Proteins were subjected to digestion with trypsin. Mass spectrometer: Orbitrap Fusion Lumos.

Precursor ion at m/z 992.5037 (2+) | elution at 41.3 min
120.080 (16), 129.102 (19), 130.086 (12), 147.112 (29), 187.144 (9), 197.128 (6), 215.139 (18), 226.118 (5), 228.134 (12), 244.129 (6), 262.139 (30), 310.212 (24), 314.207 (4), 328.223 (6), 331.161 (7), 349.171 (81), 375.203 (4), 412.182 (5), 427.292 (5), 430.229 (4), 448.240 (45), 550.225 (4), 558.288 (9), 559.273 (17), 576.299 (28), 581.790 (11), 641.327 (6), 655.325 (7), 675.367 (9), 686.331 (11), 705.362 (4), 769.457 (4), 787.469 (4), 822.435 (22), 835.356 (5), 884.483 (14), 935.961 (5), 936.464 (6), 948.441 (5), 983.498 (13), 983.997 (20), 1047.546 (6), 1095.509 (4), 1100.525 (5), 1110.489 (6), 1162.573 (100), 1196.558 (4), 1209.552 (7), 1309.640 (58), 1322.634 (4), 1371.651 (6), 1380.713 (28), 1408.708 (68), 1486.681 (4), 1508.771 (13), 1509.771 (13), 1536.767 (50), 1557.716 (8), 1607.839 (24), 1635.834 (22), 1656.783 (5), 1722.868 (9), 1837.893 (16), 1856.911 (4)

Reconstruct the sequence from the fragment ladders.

The uncharged mass of the precursor at m/z 992.5037 (2+) is 1982.993 Da.

y ladder as read from the C-terminus, with water plus a proton (19.018) as the base:
y1 147.112: +128.094 = K
y2 262.139: +115.027 = D
y3 349.171: +87.032 = S
y4 448.240: +99.069 = V
y5 576.299: +128.059 = Q
y6 675.367: +99.068 = V
y7 822.435: +147.068 = F
y9 1100.525: +278.090 = a gap, perhaps D + Y, or F + M, or M + M(+15.99)
y11 1371.651: +271.126 = a gap, perhaps D + R
y12 1486.681: +115.030 = D
y13 1557.716: +71.035 = A
y14 1656.783: +99.067 = V
From the end of the y ladder to the whole peptide (MH+): 327.22 = a stretch of undetermined residues

b series read N-terminus first; origin at a proton (1.007):
b2 215.139: +214.132 = a gap, perhaps L/I + T
b3 328.223: +113.084 = L/I
b4 427.292: +99.069 = V
b 769.457: +342.165 = a gap, perhaps R + W
b 884.483: +115.026 = D
b 1047.546: +163.063 = Y
b 1162.573: +115.027 = D
b 1309.640: +147.067 = F
b 1408.708: +99.068 = V
b 1536.767: +128.059 = Q
b 1635.834: +99.067 = V
b 1722.868: +87.034 = S
b 1837.893: +115.025 = D
From the last b ion to the whole peptide (MH+, less water): 128.10 = K

The complement of y 1371.651 lies 156.10 from b 769.457: R

Together the steps give [gap 214.132]LVADRDYDFVQVSDK, with each open stretch written as its mass. I and L are not distinguished.

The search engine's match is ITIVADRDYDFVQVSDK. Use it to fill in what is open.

Gap 214.132 -> IT (214.132)
The whole peptide comes to 1982.995 Da, against 1982.993 measured.

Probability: 0.99
Ion assignments:
mz,ion
120.080,imm. F
129.102,y1-H2O
130.086,y1-NH3
147.112,y1
187.144,a2
197.128,b2-H2O
215.139,b2
228.134,internal VQ
244.129,y2-H2O
262.139,y2
310.212,b3-H2O
314.207,internal TIV
328.223,b3
331.161,y3-H2O
349.171,y3
375.203,internal FVQ
427.292,b4
430.229,y4-H2O
448.240,y4
550.225,internal DRDY
558.288,y5-H2O
559.273,y5-NH3
576.299,y5
581.790,b10^2+
655.325,b11^2+
675.367,y6
686.331,y11^2+
769.457,b7
822.435,y7
884.483,b8
935.961,y16^2+
936.464,y16^2+ isotope
983.498,precursor-H2O^2+
983.997,precursor-NH3^2+
1047.546,b9
1100.525,y9
1162.573,b10
1309.640,b11
1371.651,y11
1380.713,a12
1408.708,b12
1486.681,y12
1508.771,a13
1509.771,a13 isotope
1536.767,b13
1557.716,y13
1607.839,a14
1635.834,b14
1656.783,y14
1722.868,b15
1837.893,b16